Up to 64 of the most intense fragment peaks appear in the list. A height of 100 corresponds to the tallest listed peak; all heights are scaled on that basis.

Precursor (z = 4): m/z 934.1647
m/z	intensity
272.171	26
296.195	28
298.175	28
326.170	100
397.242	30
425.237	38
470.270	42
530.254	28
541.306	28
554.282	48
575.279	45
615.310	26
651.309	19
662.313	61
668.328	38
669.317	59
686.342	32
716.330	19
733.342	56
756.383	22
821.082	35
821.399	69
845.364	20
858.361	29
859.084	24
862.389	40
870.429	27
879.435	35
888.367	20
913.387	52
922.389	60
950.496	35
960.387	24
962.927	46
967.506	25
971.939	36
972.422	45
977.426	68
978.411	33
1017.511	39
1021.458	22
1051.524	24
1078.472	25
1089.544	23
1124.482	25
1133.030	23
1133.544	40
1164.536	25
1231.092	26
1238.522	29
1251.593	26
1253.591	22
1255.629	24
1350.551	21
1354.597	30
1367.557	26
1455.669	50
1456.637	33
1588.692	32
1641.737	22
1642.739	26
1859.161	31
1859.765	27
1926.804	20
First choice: QSVDGKAPLATGEDDDDEVPDLVENFDEASKNEAN
Chance of being right: 0.90
Formula: C154H237N41O67
Precursor error: -2.7 ppm
Source protein: Transcription factor BTF3 (BTF3, P20290)
Protein's organism: Homo sapiens
Order not fixed by the main ion series: Q1-K6, P8-A10, T11-E18, P20-V23, K31-N35
Fragment assignments:
272.171	26	unknown
296.195	28	unknown
298.175	28	unknown
326.170	100	int(EVP)
397.242	30	unknown
425.237	38	int(VPDL)
470.270	42	unknown
530.254	28	unknown
541.306	28	unknown
554.282	48	int(PDLVE)
575.279	45	y(5)
615.310	26	b(6)
651.309	19	unknown
662.313	61	y(6)
668.328	38	b(7)-H2O
669.317	59	b(7)-NH3
686.342	32	b(7)
716.330	19	y(7)-NH3
733.342	56	y(7)
756.383	22	unknown
821.082	35	unknown
821.399	69	unknown
845.364	20	y(8)-NH3
858.361	29	unknown
859.084	24	unknown
862.389	40	y(8)
870.429	27	unknown
879.435	35	unknown
888.367	20	unknown
913.387	52	b(18)-H2O²⁺
922.389	60	b(18)²⁺
950.496	35	b(10)-NH3
960.387	24	y(9)-NH3
962.927	46	b(19)-H2O²⁺
967.506	25	b(10)
971.939	36	b(19)²⁺
972.422	45	unknown
977.426	68	y(9)
978.411	33	unknown
1017.511	39	unknown
1021.458	22	unknown
1051.524	24	b(11)-NH3
1078.472	25	unknown
1089.544	23	unknown
1124.482	25	y(10)
1133.030	23	unknown
1133.544	40	unknown
1164.536	25	unknown
1231.092	26	unknown
1238.522	29	y(11)
1251.593	26	unknown
1253.591	22	unknown
1255.629	24	unknown
1350.551	21	y(12)-NH3
1354.597	30	unknown
1367.557	26	y(12)
1455.669	50	unknown
1456.637	33	unknown
1588.692	32	unknown
1641.737	22	unknown
1642.739	26	unknown
1859.161	31	unknown
1859.765	27	unknown
1926.804	20	unknown

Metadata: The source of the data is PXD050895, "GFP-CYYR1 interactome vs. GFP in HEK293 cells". The sample was sourced from Homo sapiens. Cleavage enzyme: trypsin. MS instrument: Q Exactive HF-X | fragmentation: HCD.